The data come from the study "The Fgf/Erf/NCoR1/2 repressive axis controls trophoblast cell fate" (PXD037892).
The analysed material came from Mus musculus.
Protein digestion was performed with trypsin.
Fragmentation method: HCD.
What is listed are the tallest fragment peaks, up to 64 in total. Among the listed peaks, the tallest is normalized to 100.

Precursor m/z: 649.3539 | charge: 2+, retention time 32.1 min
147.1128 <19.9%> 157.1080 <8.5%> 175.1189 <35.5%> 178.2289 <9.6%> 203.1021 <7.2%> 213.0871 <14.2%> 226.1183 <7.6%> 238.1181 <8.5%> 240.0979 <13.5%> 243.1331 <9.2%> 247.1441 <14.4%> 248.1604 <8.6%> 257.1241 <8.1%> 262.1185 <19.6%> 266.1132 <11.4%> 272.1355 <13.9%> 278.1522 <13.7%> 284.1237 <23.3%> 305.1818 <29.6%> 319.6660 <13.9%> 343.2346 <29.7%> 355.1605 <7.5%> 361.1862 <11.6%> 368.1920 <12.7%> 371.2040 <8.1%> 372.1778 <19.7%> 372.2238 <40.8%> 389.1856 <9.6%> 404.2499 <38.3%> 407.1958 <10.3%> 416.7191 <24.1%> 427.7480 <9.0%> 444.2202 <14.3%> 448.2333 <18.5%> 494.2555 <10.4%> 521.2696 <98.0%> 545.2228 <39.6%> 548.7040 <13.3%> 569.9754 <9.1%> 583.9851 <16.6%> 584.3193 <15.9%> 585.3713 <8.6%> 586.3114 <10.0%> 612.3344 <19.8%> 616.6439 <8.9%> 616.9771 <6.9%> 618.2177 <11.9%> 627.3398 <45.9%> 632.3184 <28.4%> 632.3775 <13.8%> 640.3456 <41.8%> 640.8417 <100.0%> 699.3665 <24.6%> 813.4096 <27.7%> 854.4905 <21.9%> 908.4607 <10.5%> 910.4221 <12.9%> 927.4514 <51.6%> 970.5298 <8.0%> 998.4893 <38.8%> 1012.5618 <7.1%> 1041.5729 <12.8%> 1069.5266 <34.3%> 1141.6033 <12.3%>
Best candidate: REGTPPPPPPPR (confidence 99%)
Modified residues: none; Intensity explained: 23%; Backbone bonds with an ion: 7 of 11; Protein: Nuclear receptor corepressor 2 (Ncor2, Q9WU42); Position in protein: 1347-1358; Measured neutral mass: 1296.693 Da; Order not shown by the fragments: G3-T4
Annotated peaks: 640.8417 is precursor-NH3^2, 640.3456 is precursor-H2O^2, 175.1189 is y1, 416.7191 is b8^2, 854.4905 is y8, 444.2202 is b4, 319.6660 is b6^2, 368.1920 is b7^2, 1141.6033 is y11, 427.7480 is y8^2, 157.1080 is y1-H2O, 1012.5618 is y10
Likely interfering peptide: ETAANNSGPDPVK, charge 2, m/z 650.31; its peaks: 147.1128 is y1, 343.2346 is y3, 612.3344 is y6, 699.3665 is y7, 813.4096 is y8, 927.4514 is y9, 998.4893 is y10, 1069.5266 is y11